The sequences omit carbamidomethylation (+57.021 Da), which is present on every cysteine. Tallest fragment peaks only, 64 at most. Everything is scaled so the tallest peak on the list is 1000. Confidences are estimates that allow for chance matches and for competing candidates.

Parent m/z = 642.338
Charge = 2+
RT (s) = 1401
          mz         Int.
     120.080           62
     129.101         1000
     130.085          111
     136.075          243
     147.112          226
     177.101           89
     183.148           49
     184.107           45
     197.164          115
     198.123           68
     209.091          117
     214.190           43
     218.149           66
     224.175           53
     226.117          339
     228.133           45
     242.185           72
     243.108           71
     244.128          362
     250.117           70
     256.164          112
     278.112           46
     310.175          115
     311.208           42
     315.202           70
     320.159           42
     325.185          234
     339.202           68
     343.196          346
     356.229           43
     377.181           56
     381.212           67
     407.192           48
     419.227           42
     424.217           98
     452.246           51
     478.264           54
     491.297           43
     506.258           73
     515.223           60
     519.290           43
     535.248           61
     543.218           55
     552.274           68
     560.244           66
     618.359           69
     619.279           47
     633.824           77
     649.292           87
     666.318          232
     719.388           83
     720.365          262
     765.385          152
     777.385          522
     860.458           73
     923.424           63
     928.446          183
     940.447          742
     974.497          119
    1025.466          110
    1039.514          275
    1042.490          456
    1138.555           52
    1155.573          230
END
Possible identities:
1. KLNYVNQNYK	firm, 99%
Modified residues: none; Calculated monoisotopic mass: 1282.6670 Da; Explained intensity: 47%; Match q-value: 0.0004; Protein match: Porin (Fjoh_1779, A5FJ03); Species: Flavobacterium johnsoniae; Observed mass: 1282.661 Da
Fragment assignments:
147.112: y1+
310.175: y2+
424.217: y3+
552.274: y4+
666.318: y5+
765.385: y6+
928.446: y7+
1042.490: y8+
1155.573: y9+
242.185: b2+
356.229: b3+
519.290: b4+
618.359: b5+
860.458: b7+
974.497: b8+
129.101: y1-H2O+
130.085: y1-NH3+
407.192: y3-NH3+
535.248: y4-NH3+
649.292: y5-NH3+
1025.466: y8-NH3+
1138.555: y9-NH3+
224.175: b2-H2O+
339.202: b3-NH3+
214.190: a2+
491.297: a4+
633.824: p-NH3++
377.181: internal-NYV
136.075: imm Y

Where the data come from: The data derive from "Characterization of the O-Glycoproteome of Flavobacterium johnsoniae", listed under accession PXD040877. Species: Flavobacterium johnsoniae UW101. Sample conditions: strain: UW101; extract: SDS-PAGE gel bands, trypsin digest. Cleavage enzyme: trypsin. Instrument of acquisition: Orbitrap Fusion Lumos.